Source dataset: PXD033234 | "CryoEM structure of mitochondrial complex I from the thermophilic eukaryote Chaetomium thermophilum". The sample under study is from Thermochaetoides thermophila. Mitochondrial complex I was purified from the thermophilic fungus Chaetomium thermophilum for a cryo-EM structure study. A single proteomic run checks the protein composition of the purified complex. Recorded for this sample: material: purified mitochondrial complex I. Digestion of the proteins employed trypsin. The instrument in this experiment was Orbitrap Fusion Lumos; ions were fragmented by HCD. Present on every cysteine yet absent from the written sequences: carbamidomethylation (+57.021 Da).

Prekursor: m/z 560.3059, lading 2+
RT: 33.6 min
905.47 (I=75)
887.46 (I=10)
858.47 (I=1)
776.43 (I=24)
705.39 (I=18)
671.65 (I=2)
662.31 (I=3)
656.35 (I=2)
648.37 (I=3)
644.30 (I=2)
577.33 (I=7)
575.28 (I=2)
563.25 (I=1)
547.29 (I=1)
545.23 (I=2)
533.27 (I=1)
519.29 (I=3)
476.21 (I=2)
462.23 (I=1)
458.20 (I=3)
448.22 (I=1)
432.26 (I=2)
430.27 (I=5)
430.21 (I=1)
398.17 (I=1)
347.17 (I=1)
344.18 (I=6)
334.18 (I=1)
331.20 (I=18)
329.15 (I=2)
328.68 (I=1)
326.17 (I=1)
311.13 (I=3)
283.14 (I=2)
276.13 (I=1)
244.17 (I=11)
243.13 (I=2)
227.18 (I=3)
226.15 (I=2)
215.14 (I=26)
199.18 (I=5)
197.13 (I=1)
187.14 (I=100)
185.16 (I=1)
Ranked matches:
1. TIEAGAFVSPK: 99%
Bonds covered: 8 of 10
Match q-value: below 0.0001
Protein's organism: Chaetomium thermophilum
Order taken from the database: T1-I2, P10-K11
Marked peaks:
244.17  y2
331.20  y3
430.27  y4
577.33  y5
648.37  y6
705.39  y7
776.43  y8
905.47  y9
215.14  b2
344.18  b3
226.15  y2-H2O
887.46  y9-H2O
197.13  b2-H2O
326.17  b3-H2O
187.14  a2
243.13  internal IE
276.13  internal GAF
329.15  internal EAGA
334.18  internal FVS
347.17  internal AGAF